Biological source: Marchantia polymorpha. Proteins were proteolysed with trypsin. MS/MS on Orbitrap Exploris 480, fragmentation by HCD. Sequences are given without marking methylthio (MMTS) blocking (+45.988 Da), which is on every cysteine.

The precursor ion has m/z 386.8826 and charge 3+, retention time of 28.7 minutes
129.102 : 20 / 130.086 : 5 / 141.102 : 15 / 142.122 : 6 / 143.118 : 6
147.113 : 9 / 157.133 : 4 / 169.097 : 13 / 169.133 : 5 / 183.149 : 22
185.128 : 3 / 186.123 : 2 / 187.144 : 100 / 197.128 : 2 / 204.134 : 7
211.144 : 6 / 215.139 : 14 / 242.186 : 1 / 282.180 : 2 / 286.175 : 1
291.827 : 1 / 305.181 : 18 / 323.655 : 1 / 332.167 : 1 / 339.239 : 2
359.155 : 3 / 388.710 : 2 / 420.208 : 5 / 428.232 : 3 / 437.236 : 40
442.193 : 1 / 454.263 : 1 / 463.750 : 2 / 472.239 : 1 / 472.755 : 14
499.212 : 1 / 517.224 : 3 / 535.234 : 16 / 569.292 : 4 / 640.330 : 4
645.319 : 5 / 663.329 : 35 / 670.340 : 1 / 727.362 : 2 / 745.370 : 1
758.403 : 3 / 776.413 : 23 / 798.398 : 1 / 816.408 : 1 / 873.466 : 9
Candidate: TIAPIKDDTGK (confident, 99%)
Modifications: none
Elemental formula: C50H87N13O18
Share of listed intensity explained: 94%
Backbone bonds with an ion: 9 of 10
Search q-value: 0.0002
Taxon: Marchantia polymorpha
Observed mass: 1157.626 Da
Termini: one end was not made by the enzyme
Residues the ladder does not order: T1-I2
Peaks accounted for: 187.144 = a2, 437.236 = y8++, 663.329 = y6, 776.413 = y7, 183.149 = internal PI-CO, 129.102 = y1-H2O, 305.181 = y3, 535.234 = y5, 141.102 = internal AP-CO, 472.755 = y9++, 215.139 = b2, 169.097 = internal AP, 873.466 = y8, 147.113 = y1, 204.134 = y2, 211.144 = internal PI, 130.086 = y1-NH3, 420.208 = y4, 645.319 = y6-H2O, 569.292 = internal PIKDD, 157.133 = internal IA-CO, 428.232 = y8-H2O++, 359.155 = internal KDD, 517.224 = y5-H2O, 758.403 = y7-H2O, 185.128 = internal IA, 197.128 = b2-H2O, 388.710 = y7++, 186.123 = y2-H2O, 282.180 = internal IAP, 339.239 = internal PIK, 463.750 = y9-H2O++, 472.239 = internal IKDD, 332.167 = y6++, 286.175 = b3, 454.263 = internal PIKD, 242.186 = internal IK, 670.340 = internal PIKDDT, 323.655 = y6-NH3++, 291.827 = y8+++